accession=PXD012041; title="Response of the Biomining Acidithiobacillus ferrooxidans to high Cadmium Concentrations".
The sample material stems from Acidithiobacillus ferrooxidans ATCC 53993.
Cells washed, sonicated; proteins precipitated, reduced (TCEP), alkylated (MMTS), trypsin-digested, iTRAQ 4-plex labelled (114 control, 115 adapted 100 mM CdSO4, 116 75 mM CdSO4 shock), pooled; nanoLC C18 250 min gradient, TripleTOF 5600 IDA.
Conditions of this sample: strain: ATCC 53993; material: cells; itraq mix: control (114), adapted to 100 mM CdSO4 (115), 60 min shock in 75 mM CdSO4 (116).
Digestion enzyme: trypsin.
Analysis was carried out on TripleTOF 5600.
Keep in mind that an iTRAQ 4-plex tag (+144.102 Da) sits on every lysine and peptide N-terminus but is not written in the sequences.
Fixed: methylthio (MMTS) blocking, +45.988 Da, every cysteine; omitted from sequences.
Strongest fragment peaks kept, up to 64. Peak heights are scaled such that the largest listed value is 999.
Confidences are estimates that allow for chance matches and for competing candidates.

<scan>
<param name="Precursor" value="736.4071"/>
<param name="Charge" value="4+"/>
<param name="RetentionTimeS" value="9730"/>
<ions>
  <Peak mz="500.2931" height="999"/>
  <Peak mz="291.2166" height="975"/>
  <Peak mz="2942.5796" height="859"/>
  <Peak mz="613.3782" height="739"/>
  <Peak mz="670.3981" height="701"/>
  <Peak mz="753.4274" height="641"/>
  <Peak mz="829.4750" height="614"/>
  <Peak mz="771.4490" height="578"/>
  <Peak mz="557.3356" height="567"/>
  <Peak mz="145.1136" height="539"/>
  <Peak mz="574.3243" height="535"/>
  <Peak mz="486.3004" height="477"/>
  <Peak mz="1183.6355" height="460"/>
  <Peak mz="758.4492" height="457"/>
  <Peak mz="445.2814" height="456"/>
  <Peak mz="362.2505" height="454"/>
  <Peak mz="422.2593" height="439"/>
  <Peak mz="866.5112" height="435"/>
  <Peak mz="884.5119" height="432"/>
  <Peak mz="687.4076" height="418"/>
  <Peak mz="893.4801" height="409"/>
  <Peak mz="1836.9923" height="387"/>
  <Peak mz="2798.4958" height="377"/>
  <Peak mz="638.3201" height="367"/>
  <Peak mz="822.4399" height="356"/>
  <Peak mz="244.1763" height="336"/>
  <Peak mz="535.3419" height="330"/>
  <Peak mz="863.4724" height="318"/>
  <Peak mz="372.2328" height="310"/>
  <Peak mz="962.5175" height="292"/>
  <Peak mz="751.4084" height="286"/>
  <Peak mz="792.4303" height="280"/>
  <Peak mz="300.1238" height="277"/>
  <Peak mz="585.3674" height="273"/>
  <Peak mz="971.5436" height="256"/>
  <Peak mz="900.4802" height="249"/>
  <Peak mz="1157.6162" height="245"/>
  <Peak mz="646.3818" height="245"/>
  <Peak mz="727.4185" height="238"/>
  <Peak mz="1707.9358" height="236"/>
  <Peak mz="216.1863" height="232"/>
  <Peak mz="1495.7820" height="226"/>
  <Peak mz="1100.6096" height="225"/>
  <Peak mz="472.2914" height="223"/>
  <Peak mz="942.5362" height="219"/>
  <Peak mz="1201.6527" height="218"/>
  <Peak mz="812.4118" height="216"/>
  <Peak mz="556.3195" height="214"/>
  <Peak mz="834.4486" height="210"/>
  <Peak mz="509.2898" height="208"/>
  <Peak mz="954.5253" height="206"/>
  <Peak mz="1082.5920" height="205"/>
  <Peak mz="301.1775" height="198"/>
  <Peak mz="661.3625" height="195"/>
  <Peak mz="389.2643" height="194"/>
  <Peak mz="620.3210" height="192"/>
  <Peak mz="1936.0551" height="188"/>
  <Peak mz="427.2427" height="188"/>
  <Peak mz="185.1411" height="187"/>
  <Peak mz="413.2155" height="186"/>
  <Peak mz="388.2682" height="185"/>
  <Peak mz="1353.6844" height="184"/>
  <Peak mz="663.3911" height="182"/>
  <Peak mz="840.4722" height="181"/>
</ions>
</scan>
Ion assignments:
m/z 291.2166: y1
m/z 422.2593: y2
m/z 535.3419: y3
m/z 663.3911: y4
m/z 792.4303: y5
m/z 863.4724: y6
m/z 900.4802: y21 3+
m/z 244.1763: b1
m/z 486.3004: b3
m/z 557.3356: b4
m/z 646.3818: y4-NH3
m/z 216.1863: a1
Candidates, best first:
1. VLEALPRPVAEMEKEVAEQLMK (prob. 0.90)
Modifications: only the fixed ones; Molecular formula: C122[13C]9H224N31[15N]3O37S2; Mass error: -12.0 ppm; Intensity explained: 20%; Backbone bonds with an ion: 9 of 21; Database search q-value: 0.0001; Precursor neutral mass: 2941.599 Da; Order taken from the database: L2-E3, L5-V16
Likely interfering peptide: LNQIGTLSETLAAIEM[+15.9949]AK [z=3] - y2 362.2505, b2 372.2328, b3 500.2931, b4 613.3782, b5 670.3981, y5 751.4084, y6 822.4399, y7 893.4801, b10 1201.6527